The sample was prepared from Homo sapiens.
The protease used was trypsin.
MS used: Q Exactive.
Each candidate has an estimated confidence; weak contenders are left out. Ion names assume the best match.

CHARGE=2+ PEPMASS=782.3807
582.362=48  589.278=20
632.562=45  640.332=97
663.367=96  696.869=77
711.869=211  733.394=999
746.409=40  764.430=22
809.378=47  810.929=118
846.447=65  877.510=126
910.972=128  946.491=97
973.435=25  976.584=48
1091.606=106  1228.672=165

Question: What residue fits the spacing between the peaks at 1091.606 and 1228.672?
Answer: The peaks are 137.066 apart, matching histidine (H) with residue mass 137.059.

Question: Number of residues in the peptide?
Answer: 13 residues in total.

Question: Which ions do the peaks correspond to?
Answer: {"733.394": "p-H3PO4(2+)", "1228.672": "y10", "877.510": "y7", "1091.606": "y9", "663.367": "y11(2+)", "976.584": "y8", "746.409": "y6-H2O", "764.430": "y6", "589.278": "b6-H3PO4"}

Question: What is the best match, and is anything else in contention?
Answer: AS[+79.9663]PHDVLETIFVR (very high)

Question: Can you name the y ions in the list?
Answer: y6, y7, y8, y9, y10 and y11.

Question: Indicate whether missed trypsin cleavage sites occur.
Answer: Count: 0.